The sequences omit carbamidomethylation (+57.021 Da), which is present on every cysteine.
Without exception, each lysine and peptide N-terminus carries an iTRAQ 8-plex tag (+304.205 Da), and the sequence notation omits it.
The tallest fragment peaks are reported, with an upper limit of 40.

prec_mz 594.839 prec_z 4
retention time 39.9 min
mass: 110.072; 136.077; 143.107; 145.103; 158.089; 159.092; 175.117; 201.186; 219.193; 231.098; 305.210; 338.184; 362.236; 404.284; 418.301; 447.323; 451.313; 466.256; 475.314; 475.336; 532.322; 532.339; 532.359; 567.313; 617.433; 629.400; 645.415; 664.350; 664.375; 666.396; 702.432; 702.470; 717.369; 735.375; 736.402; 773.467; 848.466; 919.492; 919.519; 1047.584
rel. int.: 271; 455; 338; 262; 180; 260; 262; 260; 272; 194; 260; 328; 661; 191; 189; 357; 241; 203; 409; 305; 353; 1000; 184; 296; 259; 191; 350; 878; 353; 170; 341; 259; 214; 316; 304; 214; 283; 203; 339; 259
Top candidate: GLGLGANLTEVQALAPTGPHR, probability 99%
Modifications: only the fixed ones
Chemical formula: C97[13C]7H174N31[15N]O31
Calculated monoisotopic mass: 2375.3228 Da
Taxon: Felis catus
Measured neutral mass: 2375.327 Da
Stretches of unproven order: N7-V11, P16-T17, G18-H20
Peak labels:
mz,ion
110.072,immonium H
158.089,y1-NH3
175.117,y1
231.098,internal-TE
305.210,tag ion
362.236,b1
447.323,a2
466.256,y4
475.314,b2
532.339,b3
645.415,b4
664.350,y6
702.432,b5
717.369,y7-H2O
735.375,y7
736.402,y14-H2O^2
773.467,b6
848.466,y8
919.519,y9
1047.584,y10

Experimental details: This sample is of Felis catus origin. Conditions of this sample: time: 7 days post-infection. Peptides were generated by digestion with trypsin. Measurements were performed with TripleTOF 5600 as the instrument.